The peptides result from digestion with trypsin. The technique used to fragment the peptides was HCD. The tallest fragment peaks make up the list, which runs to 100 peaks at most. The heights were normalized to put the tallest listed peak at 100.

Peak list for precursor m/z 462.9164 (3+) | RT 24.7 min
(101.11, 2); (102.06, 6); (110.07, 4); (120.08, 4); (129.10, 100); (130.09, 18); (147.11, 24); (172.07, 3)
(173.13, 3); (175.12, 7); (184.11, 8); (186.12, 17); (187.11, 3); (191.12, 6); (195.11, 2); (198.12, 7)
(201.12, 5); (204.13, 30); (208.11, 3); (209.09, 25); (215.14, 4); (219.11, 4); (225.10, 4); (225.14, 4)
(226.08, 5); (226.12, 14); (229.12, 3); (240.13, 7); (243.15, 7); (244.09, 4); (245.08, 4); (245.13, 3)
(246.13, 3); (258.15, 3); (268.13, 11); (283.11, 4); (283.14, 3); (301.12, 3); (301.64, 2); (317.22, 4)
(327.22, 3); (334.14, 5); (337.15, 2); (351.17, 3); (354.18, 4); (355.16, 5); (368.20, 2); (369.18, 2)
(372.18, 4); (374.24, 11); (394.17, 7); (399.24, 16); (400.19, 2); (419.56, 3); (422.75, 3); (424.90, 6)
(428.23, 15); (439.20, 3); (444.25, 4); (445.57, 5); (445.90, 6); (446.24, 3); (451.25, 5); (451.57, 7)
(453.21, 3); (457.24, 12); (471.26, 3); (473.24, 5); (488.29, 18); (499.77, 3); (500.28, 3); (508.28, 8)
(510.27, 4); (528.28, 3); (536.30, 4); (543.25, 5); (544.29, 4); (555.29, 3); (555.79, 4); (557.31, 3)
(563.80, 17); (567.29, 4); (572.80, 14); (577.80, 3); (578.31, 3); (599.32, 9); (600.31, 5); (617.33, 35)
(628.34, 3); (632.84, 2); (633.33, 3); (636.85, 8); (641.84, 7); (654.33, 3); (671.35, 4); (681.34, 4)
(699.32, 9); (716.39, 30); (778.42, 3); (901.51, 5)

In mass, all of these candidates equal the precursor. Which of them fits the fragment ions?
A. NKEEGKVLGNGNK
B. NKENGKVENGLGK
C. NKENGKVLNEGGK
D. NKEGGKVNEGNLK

B
Matched b and y ions stand at 8 for A, 16 for B, 14 for C and 8 for D.

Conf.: 0.99
What each peak is:
101.11 imm K
102.06 imm E
129.10 y1-H2O
130.09 y1-NH3
147.11 y1
172.07 internal-NG
186.12 y2-H2O
187.11 y2-NH3
201.12 internal-VE-CO
204.13 y2
225.14 b2-H2O
226.08 internal-EN-H2O
226.12 b2-NH3
229.12 internal-VE
240.13 internal-KE-H2O
243.15 b2
244.09 internal-EN
258.15 internal-KE
283.11 internal-ENG-H2O
301.12 internal-ENG
317.22 y3
354.18 b3-H2O
355.16 b3-NH3
372.18 b3
374.24 y4
399.24 internal-NGKV
400.19 internal-VENG
422.75 y8^2+
424.90 y12^3+
457.24 prec-NH3^3+
471.26 y5-NH3
488.29 y5
499.77 y10-NH3^2+
508.28 y10^2+
543.25 b5
563.80 y11-H2O^2+
572.80 y11^2+
599.32 y6-H2O
600.31 y6-NH3
617.33 y6
628.34 y12-NH3^2+
636.85 y12^2+
654.33 b6-NH3
671.35 b6
716.39 y7
901.51 y9